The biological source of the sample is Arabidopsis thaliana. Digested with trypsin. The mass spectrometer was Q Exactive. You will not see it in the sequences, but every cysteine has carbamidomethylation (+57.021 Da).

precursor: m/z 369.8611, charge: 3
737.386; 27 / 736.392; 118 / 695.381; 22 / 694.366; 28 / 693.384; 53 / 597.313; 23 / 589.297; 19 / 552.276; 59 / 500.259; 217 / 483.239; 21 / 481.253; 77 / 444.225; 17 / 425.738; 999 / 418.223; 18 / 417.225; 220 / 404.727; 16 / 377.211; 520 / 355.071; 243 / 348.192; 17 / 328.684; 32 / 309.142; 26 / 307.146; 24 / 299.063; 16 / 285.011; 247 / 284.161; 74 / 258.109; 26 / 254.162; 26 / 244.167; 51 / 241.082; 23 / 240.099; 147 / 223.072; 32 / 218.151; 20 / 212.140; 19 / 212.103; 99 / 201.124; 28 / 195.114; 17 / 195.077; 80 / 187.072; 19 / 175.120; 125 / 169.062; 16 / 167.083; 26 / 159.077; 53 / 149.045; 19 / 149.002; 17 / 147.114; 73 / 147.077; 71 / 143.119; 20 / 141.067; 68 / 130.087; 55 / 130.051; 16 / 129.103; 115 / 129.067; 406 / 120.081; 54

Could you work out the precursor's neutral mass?
By the relation M = (m/z − 1.00728) × 3, M is 1106.561 Da.

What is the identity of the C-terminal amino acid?
The residue is arginine (R).

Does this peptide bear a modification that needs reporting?
None to report.

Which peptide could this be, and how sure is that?
1. EQPPRPNNR 0.99

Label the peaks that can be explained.
- y7++, 425.738
- y6++, 377.211
- y7-NH3++, 417.225
- y4, 500.259
- b2-H2O, 240.099
- y1, 175.120
- y6-NH3, 736.392
- PN internal, 212.103
- y8-NH3++, 481.253
- y7+++, 284.161
- y5++, 328.684
- b2, 258.109
- PR internal, 254.162
- b2-NH3, 241.082
- PP internal, 195.114